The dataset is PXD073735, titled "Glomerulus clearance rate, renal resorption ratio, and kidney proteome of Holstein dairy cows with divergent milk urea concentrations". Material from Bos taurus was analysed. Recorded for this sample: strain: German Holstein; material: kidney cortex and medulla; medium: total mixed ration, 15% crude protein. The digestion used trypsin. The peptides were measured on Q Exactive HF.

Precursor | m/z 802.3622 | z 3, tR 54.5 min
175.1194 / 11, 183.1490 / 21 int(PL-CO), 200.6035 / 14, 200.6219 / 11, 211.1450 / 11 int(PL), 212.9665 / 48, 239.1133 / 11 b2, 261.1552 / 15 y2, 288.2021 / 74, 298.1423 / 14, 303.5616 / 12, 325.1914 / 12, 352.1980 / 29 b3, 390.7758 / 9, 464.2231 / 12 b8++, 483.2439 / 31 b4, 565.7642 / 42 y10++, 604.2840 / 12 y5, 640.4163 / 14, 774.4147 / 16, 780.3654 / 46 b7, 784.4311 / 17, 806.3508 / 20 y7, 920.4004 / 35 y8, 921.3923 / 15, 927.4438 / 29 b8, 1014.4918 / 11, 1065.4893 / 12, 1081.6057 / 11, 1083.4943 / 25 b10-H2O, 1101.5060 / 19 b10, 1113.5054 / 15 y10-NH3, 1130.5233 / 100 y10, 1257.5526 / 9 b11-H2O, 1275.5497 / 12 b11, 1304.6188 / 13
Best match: THIMPAEFSSC[+71.0371]PLNSDEDVNK - 99%
Modifications: propionamide on C11
Molecular formula: C101H157N27O37S2
Explained intensity: 61%
Measured neutral mass: 2404.065 Da